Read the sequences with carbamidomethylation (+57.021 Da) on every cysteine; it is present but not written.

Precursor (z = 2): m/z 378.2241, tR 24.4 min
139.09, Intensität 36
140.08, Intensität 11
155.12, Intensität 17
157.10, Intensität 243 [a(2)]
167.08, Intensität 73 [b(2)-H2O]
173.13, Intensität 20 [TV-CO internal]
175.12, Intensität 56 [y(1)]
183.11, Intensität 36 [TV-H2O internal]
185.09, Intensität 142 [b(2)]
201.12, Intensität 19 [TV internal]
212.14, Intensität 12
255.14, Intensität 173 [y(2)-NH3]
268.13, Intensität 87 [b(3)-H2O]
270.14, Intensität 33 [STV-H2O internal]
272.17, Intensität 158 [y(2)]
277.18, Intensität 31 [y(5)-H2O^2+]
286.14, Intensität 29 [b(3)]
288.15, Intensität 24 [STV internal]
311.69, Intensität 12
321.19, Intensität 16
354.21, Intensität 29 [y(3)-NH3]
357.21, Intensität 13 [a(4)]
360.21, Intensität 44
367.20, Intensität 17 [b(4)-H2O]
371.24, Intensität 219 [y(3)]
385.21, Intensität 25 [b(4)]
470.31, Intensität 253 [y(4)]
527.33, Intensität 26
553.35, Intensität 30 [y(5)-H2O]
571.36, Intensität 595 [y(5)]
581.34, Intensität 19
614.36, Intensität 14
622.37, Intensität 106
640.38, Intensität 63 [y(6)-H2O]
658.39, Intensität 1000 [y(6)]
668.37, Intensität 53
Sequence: PSTVVPR
Certainty: near certain, 99%
Precursor error: -0.1 ppm | Intensity explained: 90% | Source protein: Killer cell immunoglobulin-like receptor 3DL2 (KIR3DL2, P43630) | Position in protein: 35-41

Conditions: The origin of the sample is Homo sapiens. The proteins underwent trypsin digestion. Fragmented by HCD.